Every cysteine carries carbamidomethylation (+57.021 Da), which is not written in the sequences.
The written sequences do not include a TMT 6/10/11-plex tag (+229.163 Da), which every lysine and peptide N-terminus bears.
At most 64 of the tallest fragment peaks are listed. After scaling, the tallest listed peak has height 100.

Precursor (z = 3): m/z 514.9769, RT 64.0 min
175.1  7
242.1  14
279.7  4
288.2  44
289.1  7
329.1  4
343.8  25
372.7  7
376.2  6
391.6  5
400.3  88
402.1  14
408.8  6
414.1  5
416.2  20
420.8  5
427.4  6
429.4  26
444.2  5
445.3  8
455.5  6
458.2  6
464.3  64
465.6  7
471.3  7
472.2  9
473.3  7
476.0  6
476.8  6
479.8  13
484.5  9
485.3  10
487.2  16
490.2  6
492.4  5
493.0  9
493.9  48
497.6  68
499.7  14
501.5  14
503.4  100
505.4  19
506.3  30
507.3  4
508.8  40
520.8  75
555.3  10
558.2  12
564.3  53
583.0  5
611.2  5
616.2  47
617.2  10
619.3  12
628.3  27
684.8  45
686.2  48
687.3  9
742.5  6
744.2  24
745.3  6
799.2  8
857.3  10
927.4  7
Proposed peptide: GSALQLQLSQLR, probability 99%
Mods: only the fixed ones | Molecular formula: C64[13C]4H120N19[15N]O20 | Theoretical neutral mass: 1541.9092 Da | Error: -0.2 ppm | Bond coverage: 9 of 11 | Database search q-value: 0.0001 | Taxon: Mus musculus | Measured neutral mass: 1541.909 Da
Matched peaks:
503.4,y4
400.3,b6++
520.8,b8++
464.3,b7++
564.3,b9++
686.2,b5
616.2,y5
684.8,b11++
288.2,y2
508.8,precursor-H2O+++
628.3,b10++
429.4,y7++
343.8,b5++
744.2,y6
416.2,y3
619.3,b10-H2O++
558.2,b4
857.3,y7
617.2,y5 isotope
555.3,b9-H2O++
687.3,b5 isotope
493.0,y8++
799.2,b6
445.3,b3
927.4,b7
175.1,y1
372.7,y6++
745.3,y6 isotope

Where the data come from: Sample species: Mus musculus. Enzyme: trypsin. Fragmentation technique: CID. Fragment tolerance: 0.5 m/z.